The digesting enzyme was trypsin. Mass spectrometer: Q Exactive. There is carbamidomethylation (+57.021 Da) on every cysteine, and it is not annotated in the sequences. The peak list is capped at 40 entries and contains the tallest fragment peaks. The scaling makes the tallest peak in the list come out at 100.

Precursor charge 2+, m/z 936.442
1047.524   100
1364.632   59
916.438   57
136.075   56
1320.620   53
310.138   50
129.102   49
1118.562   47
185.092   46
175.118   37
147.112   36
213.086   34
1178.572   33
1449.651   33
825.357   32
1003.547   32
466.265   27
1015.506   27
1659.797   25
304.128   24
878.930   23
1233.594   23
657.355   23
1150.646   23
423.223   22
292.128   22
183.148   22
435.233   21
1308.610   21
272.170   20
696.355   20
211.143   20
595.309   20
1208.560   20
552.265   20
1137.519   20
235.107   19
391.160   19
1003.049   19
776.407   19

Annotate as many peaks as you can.
y1 (175.118), y2 (272.170), y3 (435.233), y6 (776.407), y9 (1047.524), y10 (1118.562), y11 (1233.594), y12 (1320.620), y13 (1449.651), y15 (1659.797), y16^2+ (878.930), b2 (213.086), b3 (310.138), b4 (423.223), b5 (552.265), b8 (825.357), b3-H2O (292.128), a2 (185.092), int. PL-CO (183.148), int. PL (211.143), imm Y (136.075)

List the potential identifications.
DPPLESDAPSSPMIYPR
Est. probability: 99%